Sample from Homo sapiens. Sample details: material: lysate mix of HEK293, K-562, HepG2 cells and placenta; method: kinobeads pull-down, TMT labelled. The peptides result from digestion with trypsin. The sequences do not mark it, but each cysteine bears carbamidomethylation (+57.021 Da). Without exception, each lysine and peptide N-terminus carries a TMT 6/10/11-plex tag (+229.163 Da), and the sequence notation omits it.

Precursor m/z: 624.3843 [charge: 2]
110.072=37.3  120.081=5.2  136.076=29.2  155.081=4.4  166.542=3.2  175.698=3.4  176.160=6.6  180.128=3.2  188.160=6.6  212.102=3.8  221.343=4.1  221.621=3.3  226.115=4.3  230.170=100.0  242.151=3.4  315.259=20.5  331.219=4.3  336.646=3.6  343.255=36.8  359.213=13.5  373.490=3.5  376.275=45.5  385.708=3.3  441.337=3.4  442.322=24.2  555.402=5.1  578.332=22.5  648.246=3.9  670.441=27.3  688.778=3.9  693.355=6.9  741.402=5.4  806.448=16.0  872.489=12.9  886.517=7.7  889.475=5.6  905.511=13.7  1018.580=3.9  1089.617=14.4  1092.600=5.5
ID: LVLDSDK (confidence 98%)
Mods: only the fixed ones | Chemical formula: C50[13C]8H100N10[15N]2O17 | Theoretical neutral mass: 1246.7538 Da | Precursor error: +0.2 ppm | Bond coverage: 5 of 6 | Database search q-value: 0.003 | Neutral mass: 1246.754 Da
What each peak is: 376.275 (y1), 578.332 (y3), 693.355 (y4), 806.448 (y5), 905.511 (y6), 343.255 (b1), 442.322 (b2), 555.402 (b3), 670.441 (b4), 872.489 (b6), 315.259 (a1), 230.170 (intact tag)